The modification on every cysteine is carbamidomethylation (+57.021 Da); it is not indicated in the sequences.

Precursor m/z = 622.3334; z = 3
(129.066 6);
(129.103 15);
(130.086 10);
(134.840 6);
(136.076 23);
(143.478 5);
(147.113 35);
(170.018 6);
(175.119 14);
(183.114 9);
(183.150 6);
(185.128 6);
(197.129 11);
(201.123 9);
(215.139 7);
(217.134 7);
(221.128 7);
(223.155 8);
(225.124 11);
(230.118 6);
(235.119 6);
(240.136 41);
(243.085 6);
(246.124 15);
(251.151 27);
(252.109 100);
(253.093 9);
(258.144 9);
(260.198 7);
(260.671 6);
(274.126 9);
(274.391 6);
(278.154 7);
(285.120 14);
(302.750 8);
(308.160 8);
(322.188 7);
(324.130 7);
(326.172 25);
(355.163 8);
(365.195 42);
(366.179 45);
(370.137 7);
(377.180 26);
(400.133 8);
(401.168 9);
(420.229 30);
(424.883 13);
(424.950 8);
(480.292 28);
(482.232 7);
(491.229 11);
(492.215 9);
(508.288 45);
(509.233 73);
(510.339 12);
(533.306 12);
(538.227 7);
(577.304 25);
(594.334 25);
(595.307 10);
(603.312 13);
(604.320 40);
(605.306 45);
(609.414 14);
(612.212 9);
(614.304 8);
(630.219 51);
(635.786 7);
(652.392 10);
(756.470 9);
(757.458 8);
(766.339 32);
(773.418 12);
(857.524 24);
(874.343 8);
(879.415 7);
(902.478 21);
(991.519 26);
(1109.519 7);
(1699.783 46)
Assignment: VEHPTSDLETFVHLLK
Reliability: firm, 99%
Alternatives: none found
Modifications: none
Calculated mass: 1863.9731 Da
Explained intensity: 16%
Measured neutral mass: 1863.978 Da
Order not fixed by the main ion series: V1-H3, P4-D7, H13-L14
What each peak is: 129.103: y1-18, 130.086: y1-17, 147.113: y1, 201.123: a2, 260.198: y2, 366.179: b3, 510.339: y4, 609.414: y5, 756.470: y6, 766.339: b7, 857.524: y7, 879.415: b8, 1109.519: b10

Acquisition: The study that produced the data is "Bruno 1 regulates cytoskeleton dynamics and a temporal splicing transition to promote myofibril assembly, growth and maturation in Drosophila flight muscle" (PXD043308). The sample analysed here came from Drosophila melanogaster. Sample details: material: flight muscle. Enzyme: trypsin. The instrument in this experiment was Q Exactive HF; ions were fragmented by HCD.